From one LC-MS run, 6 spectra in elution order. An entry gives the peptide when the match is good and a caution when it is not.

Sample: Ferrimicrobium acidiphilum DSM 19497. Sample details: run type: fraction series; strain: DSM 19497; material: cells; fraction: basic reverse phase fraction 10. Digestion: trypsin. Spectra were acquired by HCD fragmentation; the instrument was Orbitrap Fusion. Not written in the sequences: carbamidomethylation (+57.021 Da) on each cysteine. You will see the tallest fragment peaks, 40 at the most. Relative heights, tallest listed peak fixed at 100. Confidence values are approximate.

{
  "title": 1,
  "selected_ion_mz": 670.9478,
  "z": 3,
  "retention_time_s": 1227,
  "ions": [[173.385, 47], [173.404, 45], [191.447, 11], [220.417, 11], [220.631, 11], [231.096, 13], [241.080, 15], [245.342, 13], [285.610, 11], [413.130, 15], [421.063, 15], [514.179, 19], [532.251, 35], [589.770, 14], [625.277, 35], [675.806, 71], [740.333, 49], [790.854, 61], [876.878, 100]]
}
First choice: EEGDTETADDRSPNFGDR
Chance of being right: 0.90
Modified residues: none; Calculated monoisotopic mass: 2009.8199 Da; Mass error: +0.8 ppm; Matched intensity: 72%; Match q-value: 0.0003; Species: Ferrimicrobium acidiphilum; Specificity: one end was not made by the enzyme; Order not shown by the fragments: G3-D4, D10-R18
Interpreted peaks: 532.251 [y9 2+], 589.770 [y10 2+], 625.277 [y11 2+], 675.806 [y12 2+], 740.333 [y13 2+], 790.854 [y14 2+], 876.878 [y16 2+], 241.080 [b2-H2O], 413.130 [b4-H2O], 514.179 [b5-H2O], 231.096 [a2]

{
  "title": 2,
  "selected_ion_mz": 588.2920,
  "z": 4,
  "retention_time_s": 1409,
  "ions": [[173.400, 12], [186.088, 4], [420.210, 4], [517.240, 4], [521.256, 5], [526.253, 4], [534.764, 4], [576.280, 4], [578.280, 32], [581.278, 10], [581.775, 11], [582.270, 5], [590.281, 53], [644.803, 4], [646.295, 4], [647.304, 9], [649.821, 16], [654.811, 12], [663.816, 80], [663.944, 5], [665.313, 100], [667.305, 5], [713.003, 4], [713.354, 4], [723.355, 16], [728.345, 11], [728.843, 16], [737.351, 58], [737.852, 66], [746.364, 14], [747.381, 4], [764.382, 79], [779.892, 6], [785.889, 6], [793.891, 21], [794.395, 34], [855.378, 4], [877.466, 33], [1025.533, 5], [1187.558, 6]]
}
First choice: ANTGKPHSNGSQFFIVSGTSGEK
Chance of being right: 0.90
Modified residues: none; Calculated monoisotopic mass: 2349.1349 Da; Mass error: +1.7 ppm; Matched intensity: 86%; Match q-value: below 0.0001; Species: Ferrimicrobium acidiphilum; Specificity: one end was not made by the enzyme; Order not shown by the fragments: A1-N2, T3-S11, S20-K23
Interpreted peaks: 420.210 [y4], 521.256 [y5], 578.280 [y6], 665.313 [y7], 764.382 [y8], 877.466 [y9], 186.088 [b2], 526.253 [b11 2+], 590.281 [b12 2+], 663.816 [b13 2+], 737.351 [b14 2+], 793.891 [b15 2+], 647.304 [y7-H2O], 746.364 [y8-H2O], 713.354 [y14-H2O 2+], 517.240 [b11-H2O 2+], 581.278 [b12-H2O 2+], 654.811 [b13-H2O 2+], 728.345 [b14-H2O 2+], 728.843 [b14-NH3 2+], 581.775 [b12-H2O 2+ 13C], 737.852 [b14 2+ 13C], 794.395 [b15 2+ 13C]

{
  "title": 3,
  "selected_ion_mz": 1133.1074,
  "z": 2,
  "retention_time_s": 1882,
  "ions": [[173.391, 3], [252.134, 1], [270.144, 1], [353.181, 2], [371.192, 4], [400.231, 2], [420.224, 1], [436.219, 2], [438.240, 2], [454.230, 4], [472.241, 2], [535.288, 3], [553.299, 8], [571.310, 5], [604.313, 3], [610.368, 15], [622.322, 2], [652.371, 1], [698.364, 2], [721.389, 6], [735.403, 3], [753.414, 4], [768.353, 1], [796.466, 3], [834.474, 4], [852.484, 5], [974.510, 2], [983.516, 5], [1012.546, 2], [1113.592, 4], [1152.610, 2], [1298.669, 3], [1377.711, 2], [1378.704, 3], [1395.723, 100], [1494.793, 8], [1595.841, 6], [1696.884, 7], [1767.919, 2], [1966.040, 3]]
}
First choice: LSVPTATTVPGQTSESVPIRPQ
Chance of being right: 0.99
Modified residues: none; Calculated monoisotopic mass: 2264.2012 Da; Mass error: -0.4 ppm; Matched intensity: 80%; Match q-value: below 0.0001; Species: Ferrimicrobium acidiphilum; Specificity: one end was not made by the enzyme; Order not shown by the fragments: L1-V3, P4-T5, G11-Q12, S14-E15, S16-V17, P18-I19, R20-Q22
Interpreted peaks: 400.231 [y3], 610.368 [y5], 796.466 [y7], 1012.546 [y9], 1113.592 [y10], 1298.669 [y12], 1395.723 [y13], 698.364 [y13 2+], 1494.793 [y14], 1595.841 [y15], 1696.884 [y16], 1767.919 [y17], 1966.040 [y19], 983.516 [y19 2+], 1377.711 [y13-H2O], 1378.704 [y13-NH3], 974.510 [y19-H2O 2+], 652.371 [b7-H2O], 753.414 [b8-H2O], 852.484 [b9-H2O], 252.134 [int(PTA-H2O)], 270.144 [int(PTA)], 371.192 [int(PTAT)], 472.241 [int(PTATT)], 571.310 [int(PTATTV)]

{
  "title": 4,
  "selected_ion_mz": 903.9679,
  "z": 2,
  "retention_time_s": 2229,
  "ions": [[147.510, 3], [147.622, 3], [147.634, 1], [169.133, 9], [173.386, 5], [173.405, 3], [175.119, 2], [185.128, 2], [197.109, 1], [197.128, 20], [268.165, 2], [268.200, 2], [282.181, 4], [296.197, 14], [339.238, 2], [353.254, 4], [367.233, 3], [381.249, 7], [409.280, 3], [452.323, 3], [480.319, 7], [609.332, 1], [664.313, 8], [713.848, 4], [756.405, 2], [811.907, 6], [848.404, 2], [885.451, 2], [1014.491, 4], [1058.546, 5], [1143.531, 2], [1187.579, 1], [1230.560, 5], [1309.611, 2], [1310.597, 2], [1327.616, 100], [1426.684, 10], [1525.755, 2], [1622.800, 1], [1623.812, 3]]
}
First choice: LAPVVPSEEEFSYALR
Chance of being right: 0.99
Modified residues: none; Calculated monoisotopic mass: 1805.9200 Da; Mass error: +0.7 ppm; Matched intensity: 87%; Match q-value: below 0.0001; Species: Ferrimicrobium acidiphilum; Specificity: one end was not made by the enzyme; Order not shown by the fragments: L1-A2, S12-L15
Interpreted peaks: 175.119 [y1], 609.332 [y5], 756.405 [y6], 885.451 [y7], 1014.491 [y8], 1143.531 [y9], 1230.560 [y10], 1327.616 [y11], 664.313 [y11 2+], 1426.684 [y12], 713.848 [y12 2+], 1525.755 [y13], 1622.800 [y14], 811.907 [y14 2+], 185.128 [b2], 282.181 [b3], 381.249 [b4], 480.319 [b5], 1309.611 [y11-H2O], 1310.597 [y11-NH3], 353.254 [a4], 452.323 [a5], 169.133 [int(PV-CO)], 197.128 [int(PV)], 268.165 [int(APV)], 296.197 [int(PVV)], 367.233 [int(APVV)]

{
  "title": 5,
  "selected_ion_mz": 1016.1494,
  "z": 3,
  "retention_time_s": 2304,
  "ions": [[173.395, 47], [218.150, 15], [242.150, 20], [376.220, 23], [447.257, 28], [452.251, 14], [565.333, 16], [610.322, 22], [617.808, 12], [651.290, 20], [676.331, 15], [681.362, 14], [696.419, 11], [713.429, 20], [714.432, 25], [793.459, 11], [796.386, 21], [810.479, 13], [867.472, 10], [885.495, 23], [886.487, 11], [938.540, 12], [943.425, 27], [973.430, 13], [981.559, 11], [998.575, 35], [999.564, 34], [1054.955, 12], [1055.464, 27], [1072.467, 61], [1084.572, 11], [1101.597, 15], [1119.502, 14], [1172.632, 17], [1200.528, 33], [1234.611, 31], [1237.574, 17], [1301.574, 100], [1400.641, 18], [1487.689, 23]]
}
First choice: GLALN(deam)LNLQYAN(deam)GNTSVTQEM(ox)DAYASAAK
Chance of being right: 0.45
Runners-up: GLALNLN(deam)LQYAN(deam)GNTSVTQEM(ox)DAYASAAK, probability 0.20; GLALN(deam)LNLQYANGN(deam)TSVTQEM(ox)DAYASAAK, probability 0.10; GLALNLNLQ(deam)YAN(deam)GNTSVTQEM(ox)DAYASAAK, probability 0.05
These differ only in where the modification sits.
Interpreted peaks (first sequence): 218.150 [y2], 376.220 [y4], 447.257 [y5], 610.322 [y6], 681.362 [y7], 796.386 [y8], 943.425 [y9], 1072.467 [y10], 1200.528 [y11], 1301.574 [y12], 651.290 [y12 2+], 1400.641 [y13], 1487.689 [y14], 973.430 [y19 2+], 1054.955 [y20 2+], 242.150 [b3], 810.479 [b8], 938.540 [b9], 1101.597 [b10], 1172.632 [b11], 1237.574 [y12-CH4SO], 452.251 [b5-H2O], 565.333 [b6-H2O], 793.459 [b8-NH3], 1084.572 [b10-NH3], 1055.464 [y20 2+ 13C]

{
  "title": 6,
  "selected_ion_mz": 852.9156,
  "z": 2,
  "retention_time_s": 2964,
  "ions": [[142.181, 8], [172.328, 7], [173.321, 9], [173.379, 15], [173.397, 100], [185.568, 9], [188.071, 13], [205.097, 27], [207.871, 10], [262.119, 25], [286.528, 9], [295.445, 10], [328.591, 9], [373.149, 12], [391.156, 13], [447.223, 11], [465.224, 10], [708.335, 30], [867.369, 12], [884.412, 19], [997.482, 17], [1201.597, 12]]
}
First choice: EAALNGGEAAIFGLEGW
Chance of being right: 0.90
Modified residues: none; Calculated monoisotopic mass: 1703.8155 Da; Mass error: +0.7 ppm; Matched intensity: 32%; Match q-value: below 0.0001; Species: Ferrimicrobium acidiphilum; Specificity: one end was not made by the enzyme; Order not shown by the fragments: E1-A10, F12-E15
Interpreted peaks: 205.097 [y1], 262.119 [y2], 708.335 [y6], 884.412 [b10], 373.149 [y3-H2O], 447.223 [int(FGLE)]